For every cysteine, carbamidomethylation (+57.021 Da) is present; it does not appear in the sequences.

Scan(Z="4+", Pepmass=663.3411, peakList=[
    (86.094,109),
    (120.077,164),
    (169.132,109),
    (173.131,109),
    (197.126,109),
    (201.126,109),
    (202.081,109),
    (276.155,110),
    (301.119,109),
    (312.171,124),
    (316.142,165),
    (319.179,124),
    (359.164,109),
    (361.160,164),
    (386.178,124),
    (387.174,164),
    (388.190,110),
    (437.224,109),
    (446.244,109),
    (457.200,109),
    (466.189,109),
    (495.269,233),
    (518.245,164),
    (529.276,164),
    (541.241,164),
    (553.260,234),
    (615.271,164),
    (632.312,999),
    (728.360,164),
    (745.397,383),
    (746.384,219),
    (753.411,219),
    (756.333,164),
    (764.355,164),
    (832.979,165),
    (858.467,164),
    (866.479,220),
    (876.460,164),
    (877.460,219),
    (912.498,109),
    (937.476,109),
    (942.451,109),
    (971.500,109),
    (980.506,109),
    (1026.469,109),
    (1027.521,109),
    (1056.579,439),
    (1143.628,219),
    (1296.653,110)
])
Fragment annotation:
ion	m/z
imm L/I	86.094
b(3)+	386.178
y(6)+	632.312
y(7)-NH3+	728.360
y(7)+	745.397
y(8)+	858.467
b(7)+	876.460
y(10)+	1056.579
y(11)+	1143.628
y(13)-H2O+	1296.653
Sequences that fit: {"WQALYTLLEAFGNSPTIINGNATR": "90%"}
PTMs: none | Calculated mass: 2649.3551 Da | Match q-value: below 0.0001 | Protein match: Unconventional myosin-XVIIIa (MYO18A, Q92614) | Residues: 532-555 | Protein's organism: Homo sapiens | Neutral mass: 2649.335 Da

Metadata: Sample organism: Homo sapiens. Protease for the digest: trypsin. Note that the instrument was TripleTOF 5600.